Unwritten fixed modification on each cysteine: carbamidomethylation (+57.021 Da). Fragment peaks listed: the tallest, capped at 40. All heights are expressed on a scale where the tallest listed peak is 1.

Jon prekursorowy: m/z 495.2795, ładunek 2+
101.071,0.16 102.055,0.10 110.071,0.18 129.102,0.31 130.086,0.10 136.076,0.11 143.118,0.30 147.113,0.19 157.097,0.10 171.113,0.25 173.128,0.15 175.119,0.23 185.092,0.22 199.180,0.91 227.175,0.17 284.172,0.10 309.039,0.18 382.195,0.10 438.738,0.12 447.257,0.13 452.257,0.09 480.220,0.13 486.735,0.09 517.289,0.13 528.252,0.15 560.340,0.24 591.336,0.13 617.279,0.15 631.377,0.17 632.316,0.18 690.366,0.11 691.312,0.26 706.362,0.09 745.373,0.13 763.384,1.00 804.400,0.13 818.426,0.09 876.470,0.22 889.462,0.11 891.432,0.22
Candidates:
1. IIGN[Deamidated]GHLHK - 0.99
Molecular formula: C44H72N14O12
Error: -1.0 ppm
Explained intensity: 54%
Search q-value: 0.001
Neutral mass: 988.544 Da
Residues the ladder does not order: G5-L7
Peak labels:
- 147.11: y1 +K
- 284.17: y2 +H
- 591.34: y5 +GHL
- 706.36: y6 +N[Deamidated]
- 763.38: y7 +G
- 382.20: y7++
- 876.47: y8 +I
- 438.74: y8++
- 227.18: b2 +II
- 129.10: y1-H2O
- 130.09: y1-NH3
- 517.29: y4-NH3
- 199.18: a2
- 143.12: internal IG-CO
- 171.11: internal IG
- 110.07: imm(H)

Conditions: Digestion: trypsin. The fragmentation method was HCD, and the measurements were made on Orbitrap Exploris 480.